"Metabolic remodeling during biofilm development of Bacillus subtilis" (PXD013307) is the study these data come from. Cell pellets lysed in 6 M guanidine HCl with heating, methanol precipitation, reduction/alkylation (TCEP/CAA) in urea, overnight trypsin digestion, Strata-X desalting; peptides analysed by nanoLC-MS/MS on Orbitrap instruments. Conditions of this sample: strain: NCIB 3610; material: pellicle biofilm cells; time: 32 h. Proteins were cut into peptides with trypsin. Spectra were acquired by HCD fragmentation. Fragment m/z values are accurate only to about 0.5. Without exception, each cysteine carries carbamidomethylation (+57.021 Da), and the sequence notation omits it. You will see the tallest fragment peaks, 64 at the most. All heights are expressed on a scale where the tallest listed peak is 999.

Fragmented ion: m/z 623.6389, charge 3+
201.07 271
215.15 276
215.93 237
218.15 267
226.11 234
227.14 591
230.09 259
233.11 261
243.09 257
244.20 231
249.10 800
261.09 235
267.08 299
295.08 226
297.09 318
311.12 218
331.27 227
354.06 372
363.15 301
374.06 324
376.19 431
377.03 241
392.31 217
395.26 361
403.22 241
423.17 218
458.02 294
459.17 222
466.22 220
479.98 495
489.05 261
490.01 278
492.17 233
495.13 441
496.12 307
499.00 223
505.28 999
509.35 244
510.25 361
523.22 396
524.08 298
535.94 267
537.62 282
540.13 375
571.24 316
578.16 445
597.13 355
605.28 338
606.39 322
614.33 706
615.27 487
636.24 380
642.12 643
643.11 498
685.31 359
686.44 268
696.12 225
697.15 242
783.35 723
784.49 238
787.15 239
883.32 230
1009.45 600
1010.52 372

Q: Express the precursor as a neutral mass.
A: A neutral mass of 1867.895 Da follows from (m/z − 1.00728) × 3.

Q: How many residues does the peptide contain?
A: Length: 16 residues.

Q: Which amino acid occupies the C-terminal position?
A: Lysine (K).

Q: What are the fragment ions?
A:
y2: 218.15
y3: 331.27
y5: 489.05
y6: 636.24
y7: 783.35
y7++: 392.31
y9: 1009.45
y9++: 505.28
y11++: 614.33
b2: 295.08
b3: 458.02
b4: 571.24
b5: 642.12
y2-NH3: 201.07
a2: 267.08
y7 isotope: 784.49
y9 isotope: 1010.52

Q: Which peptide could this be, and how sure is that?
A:
#1 M[Oxidation]FYLAM[Oxidation]APEFFGTIAK: 99%

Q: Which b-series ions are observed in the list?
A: b2, b3, b4 and b5.

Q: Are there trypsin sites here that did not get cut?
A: There are none.

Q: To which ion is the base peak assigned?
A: At m/z 505.28: y9++, corresponding to the last 9 residues (PEFFGTIAK), charge 2+.